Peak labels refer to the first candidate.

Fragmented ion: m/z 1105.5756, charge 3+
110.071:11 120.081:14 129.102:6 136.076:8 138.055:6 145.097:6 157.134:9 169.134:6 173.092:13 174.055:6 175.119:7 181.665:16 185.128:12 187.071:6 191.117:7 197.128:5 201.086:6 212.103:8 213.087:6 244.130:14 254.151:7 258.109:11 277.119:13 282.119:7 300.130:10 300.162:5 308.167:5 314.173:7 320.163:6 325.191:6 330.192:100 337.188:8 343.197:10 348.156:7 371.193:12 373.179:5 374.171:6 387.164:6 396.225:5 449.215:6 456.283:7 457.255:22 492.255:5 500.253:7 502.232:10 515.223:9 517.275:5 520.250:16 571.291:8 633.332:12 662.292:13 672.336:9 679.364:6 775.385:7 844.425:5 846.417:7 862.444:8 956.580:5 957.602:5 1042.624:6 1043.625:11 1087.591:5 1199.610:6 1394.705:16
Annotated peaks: 337.188 [y2] | 500.253 [y3] | 571.291 [y4] | 672.336 [y5] | 1394.705 [y13] | 173.092 [b2] | 244.130 [b3] | 520.250 [b5] | 633.332 [b6] | 1087.591 [b22²⁺] | 129.102 [y1-H2O] | 320.163 [y2-NH3] | 502.232 [b5-H2O] | 145.097 [a2] | 254.151 [internal-PVG] | 300.130 [internal-GNAG] | 314.173 [internal-VDV] | 343.197 [internal-LGTA] | 348.156 [internal-AFE] | 449.215 [internal-PDVH] | 110.071 [Imm-H] | 120.081 [Imm-F] | 136.076 [Imm-Y]
Candidates, best first:
1. TAAFEIVDVLGTAPDVHALPVGNAGNITAYW[Trp->Kynurenin]K - doubtful
Precursor neutral mass: 3313.705 Da

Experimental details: Source species: Mycobacterium tuberculosis H37Rv. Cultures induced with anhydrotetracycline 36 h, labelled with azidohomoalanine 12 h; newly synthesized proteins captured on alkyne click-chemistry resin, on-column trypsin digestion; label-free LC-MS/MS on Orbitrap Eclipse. Enzyme: trypsin. The mass spectrometer was Orbitrap Eclipse.